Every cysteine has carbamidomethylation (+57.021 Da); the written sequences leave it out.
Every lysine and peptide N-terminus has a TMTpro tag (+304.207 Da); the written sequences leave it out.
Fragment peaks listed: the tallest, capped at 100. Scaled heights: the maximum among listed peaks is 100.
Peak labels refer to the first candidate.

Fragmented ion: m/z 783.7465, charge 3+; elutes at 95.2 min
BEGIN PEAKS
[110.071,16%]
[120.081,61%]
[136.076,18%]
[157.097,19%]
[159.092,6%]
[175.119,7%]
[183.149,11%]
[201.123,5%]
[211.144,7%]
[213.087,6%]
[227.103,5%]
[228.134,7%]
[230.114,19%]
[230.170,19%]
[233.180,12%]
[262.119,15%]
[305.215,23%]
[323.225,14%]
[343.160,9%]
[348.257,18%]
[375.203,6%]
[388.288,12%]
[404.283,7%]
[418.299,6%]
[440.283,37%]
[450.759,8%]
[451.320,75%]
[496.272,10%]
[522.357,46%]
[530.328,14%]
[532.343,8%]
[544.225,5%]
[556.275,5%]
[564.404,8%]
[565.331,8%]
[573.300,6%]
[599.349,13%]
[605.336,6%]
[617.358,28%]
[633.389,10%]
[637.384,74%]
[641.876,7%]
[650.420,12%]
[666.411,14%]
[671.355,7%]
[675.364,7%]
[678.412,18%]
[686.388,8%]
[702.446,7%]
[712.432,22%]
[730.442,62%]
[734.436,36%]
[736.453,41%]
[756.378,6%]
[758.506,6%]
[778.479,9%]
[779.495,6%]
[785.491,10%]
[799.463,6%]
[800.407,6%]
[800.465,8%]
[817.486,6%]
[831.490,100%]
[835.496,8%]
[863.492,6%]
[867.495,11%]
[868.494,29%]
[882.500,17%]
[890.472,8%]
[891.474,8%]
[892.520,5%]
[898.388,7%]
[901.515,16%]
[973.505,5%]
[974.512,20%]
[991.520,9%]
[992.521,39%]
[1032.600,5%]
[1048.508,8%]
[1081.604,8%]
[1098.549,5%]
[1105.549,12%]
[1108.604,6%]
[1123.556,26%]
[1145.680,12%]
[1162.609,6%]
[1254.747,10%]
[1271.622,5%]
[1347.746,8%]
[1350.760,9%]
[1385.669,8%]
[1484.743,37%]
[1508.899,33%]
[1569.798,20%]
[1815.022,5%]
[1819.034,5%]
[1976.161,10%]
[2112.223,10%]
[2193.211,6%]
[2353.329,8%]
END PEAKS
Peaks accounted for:
- 451.320: y1 +K
- 522.357: y2 +A
- 637.384: y3 +D
- 736.453: y4 +V
- 867.495: y5 +M
- 530.328: b2 +PQ
- 617.358: b3 +S
- 730.442: b4 +I
- 890.472: b5 +C
- 991.520: b6 +T
- 605.336: y8-H2O^2
- 599.349: b3-H2O
- 712.432: b4-H2O
- 973.505: b6-H2O
- 702.446: a4
- 120.081: Imm-F
- 305.215: tag ion
- 891.474: b5 M+1
Best candidate: PQSICTMFNVMVDAK
Confidence: secure, 99%
Runners-up: none
Modified residues: only the fixed ones; Formula: C90[13C]14H171N21[15N]4O29S3; Calculated mass: 2348.2188 Da; Error: -0.5 ppm; Matched intensity: 33%; Cleavages seen: 10 of 14; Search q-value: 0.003; From protein: Calcium-dependent secretion activator 1 (Cadps, Q62717); Observed mass: 2348.218 Da; Stretches of unproven order: P1-Q2, M7-V10

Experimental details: The origin of the sample is Rattus norvegicus. Protein cleavage by trypsin. Spectra from Q Exactive HF.